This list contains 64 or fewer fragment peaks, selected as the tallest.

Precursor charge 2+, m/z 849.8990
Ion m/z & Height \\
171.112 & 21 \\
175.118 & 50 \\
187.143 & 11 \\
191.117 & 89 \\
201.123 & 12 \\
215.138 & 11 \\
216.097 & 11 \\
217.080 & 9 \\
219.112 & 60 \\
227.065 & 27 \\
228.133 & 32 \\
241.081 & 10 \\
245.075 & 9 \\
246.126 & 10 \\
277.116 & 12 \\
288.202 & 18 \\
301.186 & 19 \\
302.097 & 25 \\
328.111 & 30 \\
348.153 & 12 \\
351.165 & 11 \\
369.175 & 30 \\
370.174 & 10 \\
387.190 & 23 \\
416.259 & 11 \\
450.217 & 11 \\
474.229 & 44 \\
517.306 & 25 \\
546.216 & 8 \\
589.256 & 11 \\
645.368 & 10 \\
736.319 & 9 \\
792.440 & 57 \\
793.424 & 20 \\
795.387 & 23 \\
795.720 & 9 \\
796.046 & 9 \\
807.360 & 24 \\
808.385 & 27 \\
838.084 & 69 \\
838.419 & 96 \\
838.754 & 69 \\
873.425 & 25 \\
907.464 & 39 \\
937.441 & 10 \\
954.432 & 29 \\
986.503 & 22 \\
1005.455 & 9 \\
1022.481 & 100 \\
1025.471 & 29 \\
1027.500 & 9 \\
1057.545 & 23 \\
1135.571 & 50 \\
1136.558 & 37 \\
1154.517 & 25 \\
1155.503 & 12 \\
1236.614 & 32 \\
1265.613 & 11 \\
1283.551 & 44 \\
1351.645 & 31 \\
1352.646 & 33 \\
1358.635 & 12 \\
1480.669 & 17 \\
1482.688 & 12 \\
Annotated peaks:
| m/z | ion |
|---|---|
| 175.118 | y1 |
| 288.202 | y2 |
| 416.259 | y3 |
| 517.306 | y4 |
| 645.368 | y5 |
| 792.440 | y6 |
| 907.464 | y7 |
| 1022.481 | y8 |
| 1135.571 | y9 |
| 1236.614 | y10 |
| 1351.645 | y11 |
| 1480.669 | y12 |
| 219.112 | b2 |
| 348.153 | b3 |
| 1283.551 | b11 |
| 1005.455 | y8-NH3 |
| 546.216 | b5-H2O |
| 191.117 | a2 |
| 1352.646 | y11 iso1 |
Proposed peptide: AFEDTIDDFQTQLR
Estimated probability: 99%
Close rivals: none
Modifications: none
Molecular formula: C74H111N19O27
Theoretical neutral mass: 1697.7897 Da
Error: -3.7 ppm
Bonds covered: 12 of 13
Observed mass: 1697.783 Da
Residues the ladder does not order: A1-F2

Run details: Cleaved with trypsin. Instrument of acquisition: Q Exactive.